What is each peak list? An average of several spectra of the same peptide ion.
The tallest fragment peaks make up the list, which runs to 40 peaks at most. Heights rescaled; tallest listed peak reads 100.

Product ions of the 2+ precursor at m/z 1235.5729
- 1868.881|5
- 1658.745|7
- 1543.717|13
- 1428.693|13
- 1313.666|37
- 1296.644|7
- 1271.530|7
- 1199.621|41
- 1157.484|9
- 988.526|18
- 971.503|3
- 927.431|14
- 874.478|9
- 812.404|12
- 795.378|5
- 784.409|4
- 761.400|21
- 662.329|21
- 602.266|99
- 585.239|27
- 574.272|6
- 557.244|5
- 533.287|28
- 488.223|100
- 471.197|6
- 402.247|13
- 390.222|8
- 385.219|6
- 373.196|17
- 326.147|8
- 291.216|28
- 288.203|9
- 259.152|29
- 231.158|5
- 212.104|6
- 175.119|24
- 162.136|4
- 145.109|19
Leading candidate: [iTRAQ4plex]-NNDNPIDDDNPNNIVEMNLR (confidence 99%)
Modifications: an iTRAQ 4-plex tag on the N-terminus | Chemical formula: C97[13C]3H160N31[15N]O39S | Monoisotopic mass: 2469.1312 Da | Intensity explained: 93% | Bonds covered: 17 of 19
What each peak is: {"145.109": "cleaved tag", "175.119": "y1", "212.104": "int NP", "231.158": "a1", "259.152": "b1", "288.203": "y2", "326.147": "int NPN", "373.196": "b2", "385.219": "y3-NH3", "402.247": "y3", "471.197": "b3-NH3", "488.223": "b3", "533.287": "y4", "574.272": "a4", "585.239": "b4-NH3", "602.266": "b4", "662.329": "y5", "761.400": "y6", "784.409": "a6", "795.378": "b6-NH3", "812.404": "b6", "874.478": "y7", "927.431": "b7", "971.503": "y8-NH3", "988.526": "y8", "1157.484": "b9", "1199.621": "y10", "1271.530": "b10", "1296.644": "y11-NH3", "1313.666": "y11", "1428.693": "y12", "1543.717": "y13", "1658.745": "y14", "1868.881": "y16"}

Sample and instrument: Taxonomy: Plasmodium falciparum. Fragmented using HCD.